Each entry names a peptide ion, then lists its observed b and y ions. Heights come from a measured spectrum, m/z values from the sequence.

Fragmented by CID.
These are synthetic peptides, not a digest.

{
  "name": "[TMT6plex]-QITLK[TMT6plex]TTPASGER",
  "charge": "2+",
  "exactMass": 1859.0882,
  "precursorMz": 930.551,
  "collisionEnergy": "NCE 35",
  "masses": [304.162,358.229,359.180,361.183,448.215,471.313,519.252,572.361,588.333,616.305,622.903,644.875,671.429,685.445,695.399,706.948,717.353,750.464,751.941,778.974,818.400,843.496,1042.703,1143.750,1175.658,1244.798,1288.742,1341.851,1389.790,1412.888,1499.920,1502.874,1556.941,1685.984],
  "heights": [2.0,84.0,12.0,5.0,16.0,51.0,4.0,62.0,12.0,100.0,38.0,17.0,4.0,37.0,45.0,23.0,42.0,26.0,62.0,10.0,95.0,97.0,77.0,46.0,80.0,58.0,51.0,2.0,93.0,17.0,8.0,65.0,2.0,61.0],
  "label": ["y2","b1","y7²⁺","y3","y4","b2","y5","b3","y9²⁺","y6","b7²⁺","y10²⁺","b8²⁺","b4","y11²⁺","b9²⁺","y7","b10²⁺","y12²⁺","b11²⁺","y8","b12²⁺","b5","b6","y9","b7","y10","b8","y11","b9","b10","y12","b11","b12"]
}

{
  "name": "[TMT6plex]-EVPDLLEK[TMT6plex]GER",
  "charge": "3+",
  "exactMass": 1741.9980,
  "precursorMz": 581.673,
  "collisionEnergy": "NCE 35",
  "masses": [175.119,359.213,361.183,424.245,458.281,480.787,537.329,555.334,643.369,670.361,691.918,692.904,720.429,783.445,784.950,847.484,896.529,1025.572],
  "heights": [4.0,18.0,1.0,1.0,11.0,2.0,100.0,2.0,11.0,56.0,9.0,10.0,5.0,7.0,25.0,1.0,1.0,4.0],
  "label": ["y1","b1","y3","y5²⁺","b2","y6²⁺","y7²⁺","b3","y9²⁺","b4","b8²⁺","y10²⁺","b9²⁺","b5","b10²⁺","y5","b6","b7"]
}

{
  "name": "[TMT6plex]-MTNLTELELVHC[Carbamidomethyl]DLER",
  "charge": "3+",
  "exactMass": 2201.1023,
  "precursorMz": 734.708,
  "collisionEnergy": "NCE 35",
  "masses": [304.162,346.655,361.211,415.185,417.246,462.258,464.719,521.261,532.273,576.301,585.782,642.324,689.385,692.303,706.846,755.910,757.369,790.433,813.911,829.362,835.926,870.933,893.439,919.476,921.457,928.431,949.981,1014.503,1032.560,1041.515,1161.602,1170.557,1274.686,1283.641,1373.755,1412.684],
  "heights": [2.0,1.0,3.0,32.0,22.0,3.0,7.0,12.0,11.0,16.0,4.0,19.0,19.0,80.0,11.0,12.0,3.0,19.0,3.0,100.0,11.0,1.0,20.0,62.0,11.0,57.0,6.0,28.0,10.0,18.0,24.0,11.0,13.0,3.0,15.0,1.0],
  "label": ["y2","y5²⁺","b1","y6²⁺","y3","b2","y7²⁺","y8²⁺","y4","b3","y9²⁺","y10²⁺","b4","y5","y11²⁺","b11²⁺","y12²⁺","b5","y13²⁺","y6","b12²⁺","y14²⁺","b13²⁺","b6","y15²⁺","y7","b14²⁺","b15²⁺","b7","y8","b8","y9","b9","y10","b10","y11"]
}

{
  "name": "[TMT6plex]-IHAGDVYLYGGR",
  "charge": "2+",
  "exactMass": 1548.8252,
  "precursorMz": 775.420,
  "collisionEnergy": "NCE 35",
  "masses": [232.140,289.162,343.254,411.737,414.224,452.225,471.738,480.313,493.269,535.767,549.811,551.350,565.309,604.296,608.372,631.343,688.364,723.399,728.373,822.467,827.441,942.468,985.530,999.489,1070.526,1098.615,1207.585,1261.678,1318.699,1375.721],
  "heights": [1.0,5.0,64.0,13.0,66.0,10.0,2.0,31.0,21.0,1.0,10.0,19.0,8.0,36.0,4.0,5.0,8.0,79.0,16.0,17.0,100.0,11.0,19.0,49.0,45.0,14.0,84.0,6.0,2.0,9.0],
  "label": ["y2","y3","b1","b6²⁺","y7²⁺","y4","y8²⁺","b2","b7²⁺","y10²⁺","b8²⁺","b3","y5","y11²⁺","b4","b9²⁺","b11²⁺","b5","y6","b6","y7","y8","b7","y9","y10","b8","y11","b9","b10","b11"]
}

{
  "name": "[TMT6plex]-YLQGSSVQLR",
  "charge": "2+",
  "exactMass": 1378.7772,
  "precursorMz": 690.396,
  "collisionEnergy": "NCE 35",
  "masses": [288.203,393.234,416.262,506.318,515.330,602.362,634.376,746.416,778.430,865.462,874.474,964.530,987.558,1092.589,1205.673],
  "heights": [7.4,82.7,8.6,58.0,8.6,8.6,59.3,70.4,21.0,30.9,74.1,37.0,100.0,49.4,33.3],
  "label": ["y2","b1","y3","b2","y4","y5","b3","y7","b5","b6","y8","b7","y9","b8","b9"]
}

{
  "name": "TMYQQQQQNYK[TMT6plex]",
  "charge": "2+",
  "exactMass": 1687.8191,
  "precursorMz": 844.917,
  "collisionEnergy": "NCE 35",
  "masses": [376.276,396.159,519.282,524.217,539.339,583.312,647.341,652.276,653.382,728.873,780.334,781.441,794.393,908.393,909.499,1036.452,1037.558,1150.495,1165.616,1293.675,1313.558],
  "heights": [48.0,4.0,1.0,7.0,37.0,9.0,30.0,17.0,50.0,100.0,25.0,59.0,3.0,14.0,50.0,15.0,44.0,8.0,30.0,4.0,23.0],
  "label": ["y1","b3","y6²⁺","b4","y2","y7²⁺","y8²⁺","b5","y3","y9²⁺","b6","y4","y10²⁺","b7","y5","b8","y6","b9","y7","y8","b10"]
}

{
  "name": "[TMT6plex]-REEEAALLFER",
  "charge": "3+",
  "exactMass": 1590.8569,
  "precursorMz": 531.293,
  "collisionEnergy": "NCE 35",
  "masses": [175.119,193.639,226.119,258.161,282.661,304.162,322.682,374.721,386.271,387.203,422.722,451.230,458.240,514.782,515.314,564.314,571.324,644.859,677.398,709.380,748.435,773.399,819.472,844.436,915.473,948.515,1028.557,1077.557,1141.641,1206.600],
  "heights": [30.8,6.4,1.3,14.1,1.3,6.4,41.0,2.6,3.8,75.6,37.2,52.6,78.2,83.3,46.1,65.4,100.0,73.1,41.0,78.2,29.5,3.8,33.3,5.1,15.4,15.4,12.8,5.1,10.3,1.3],
  "label": ["y1","b1²⁺","y3²⁺","b2²⁺","y4²⁺","y2","b3²⁺","y6²⁺","b1","b4²⁺","b5²⁺","y3","b6²⁺","b7²⁺","b2","y4","b8²⁺","b9²⁺","y5","b10²⁺","y6","b4","y7","b5","b6","y8","b7","y9","b8","y10"]
}

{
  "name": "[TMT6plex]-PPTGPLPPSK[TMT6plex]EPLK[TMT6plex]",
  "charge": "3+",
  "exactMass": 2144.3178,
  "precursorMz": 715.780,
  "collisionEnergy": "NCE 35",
  "masses": [245.184,358.231,376.276,424.276,489.360,525.323,536.860,580.376,582.345,586.413,628.903,677.429,679.398,733.971,780.464,782.497,792.482,811.008,828.990,861.532,885.532,889.534,910.058,986.587,1072.713,1073.619,1159.745,1256.798,1353.851,1819.109],
  "heights": [1.0,6.0,34.0,1.0,9.0,6.0,23.0,8.0,14.0,49.0,14.0,100.0,34.0,7.0,65.0,12.0,35.0,12.0,5.0,8.0,16.0,2.0,34.0,18.0,5.0,7.0,3.0,10.0,10.0,1.0],
  "label": ["y2²⁺","y4²⁺","y1","b2","y2","b3","y5²⁺","y6²⁺","b4","y3","y7²⁺","y8²⁺","b5","y9²⁺","b11²⁺","y10²⁺","b6","y11²⁺","b12²⁺","y12²⁺","b13²⁺","b7","y13²⁺","b8","y5","b9","y6","y7","y8","y13"]
}

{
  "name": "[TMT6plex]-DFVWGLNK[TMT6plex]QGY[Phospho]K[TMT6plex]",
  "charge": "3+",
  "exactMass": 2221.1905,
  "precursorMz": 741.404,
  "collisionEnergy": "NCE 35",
  "masses": [345.197,376.276,492.266,581.325,591.334,619.305,638.347,676.327,694.889,709.913,723.400,773.943,777.413,802.453,816.439,834.435,865.973,923.968,939.508,947.519,1061.562,1161.643,1275.686,1418.820,1445.792],
  "heights": [39.0,13.0,30.0,27.0,48.0,8.0,24.0,45.0,18.0,100.0,48.0,38.0,33.0,15.0,70.0,19.0,14.0,15.0,79.0,31.0,14.0,2.0,2.0,1.0,2.0],
  "label": ["b1","y1","b2","y5²⁺","b3","y2","y6²⁺","y3","y7²⁺","b8²⁺","y8²⁺","b9²⁺","b4","b10²⁺","y9²⁺","b5","y10²⁺","b11²⁺","y11²⁺","b6","b7","y5","y6","b8","y8"]
}

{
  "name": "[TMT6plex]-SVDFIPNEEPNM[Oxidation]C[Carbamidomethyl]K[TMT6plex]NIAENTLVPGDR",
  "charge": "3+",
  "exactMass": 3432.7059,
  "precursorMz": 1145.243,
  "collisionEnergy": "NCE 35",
  "masses": [416.271,444.220,531.298,543.289,649.839,678.366,791.450,871.463,908.483,982.001,1000.506,1002.546,1068.529,1071.543,1087.548,1125.550,1131.588,1182.092,1217.611,1260.631,1273.612,1282.132,1298.670,1322.139,1357.684,1378.681,1389.678,1446.220,1452.215,1495.754,1509.729,1559.263,1630.304],
  "heights": [6.1,33.3,33.3,6.1,3.0,21.2,100.0,12.1,6.1,6.1,6.1,3.0,6.1,9.1,30.3,15.1,6.1,3.0,6.1,15.1,3.0,9.1,3.0,33.3,3.0,9.1,6.1,18.2,27.3,54.5,9.1,6.1,18.2],
  "label": ["b2","y4","b3","y5","y12²⁺","b4","b5","y8","y14²⁺","y15²⁺","y9","b7","b14²⁺","y10","y17²⁺","b15²⁺","b8","b16²⁺","b17²⁺","b9","y20²⁺","b18²⁺","y12","y21²⁺","b10","y22²⁺","b20²⁺","b21²⁺","y23²⁺","b22²⁺","y24²⁺","y25²⁺","b25²⁺"]
}

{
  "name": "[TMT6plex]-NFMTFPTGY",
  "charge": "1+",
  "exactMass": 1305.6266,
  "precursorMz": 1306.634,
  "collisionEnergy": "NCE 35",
  "masses": [437.203,491.282,584.271,622.322,723.370,870.438,967.491,1068.539,1125.560],
  "heights": [2.0,15.0,1.0,28.0,50.0,100.0,3.0,14.0,19.0],
  "label": ["y4","b2","y5","b3","b4","b5","b6","b7","b8"]
}

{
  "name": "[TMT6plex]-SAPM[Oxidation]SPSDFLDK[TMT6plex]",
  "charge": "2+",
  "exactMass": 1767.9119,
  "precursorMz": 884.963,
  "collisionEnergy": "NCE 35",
  "masses": [317.202,376.276,388.239,491.303,751.455,1018.471,1050.567,1137.599,1381.687,1393.651],
  "heights": [14.3,85.7,42.8,14.3,100.0,57.1,57.1,14.3,42.8,42.8],
  "label": ["b1","y1","b2","y2","y4","b8","y7","y8","y10","b11"]
}

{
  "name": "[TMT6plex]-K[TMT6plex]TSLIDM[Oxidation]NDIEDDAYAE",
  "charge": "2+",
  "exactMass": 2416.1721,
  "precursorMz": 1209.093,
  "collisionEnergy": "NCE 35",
  "masses": [587.428,688.476,689.394,746.908,775.508,803.450,812.294,867.971,888.592,925.379,982.998,1001.676,1018.517,1100.048,1116.703,1135.567,1154.448,1263.738,1301.484,1377.781,1492.808,1605.892,1734.935],
  "heights": [10.8,4.1,5.4,25.7,4.1,14.9,2.7,20.3,16.2,33.8,100.0,29.7,51.4,81.1,77.1,43.2,4.1,4.1,4.1,4.1,13.5,6.8,2.7],
  "label": ["b1","b2","b8²⁺","b9²⁺","b3","b10²⁺","y7","b11²⁺","b4","y8","b13²⁺","b5","b14²⁺","b15²⁺","b6","b16²⁺","y10","b7","y11","b8","b9","b10","b11"]
}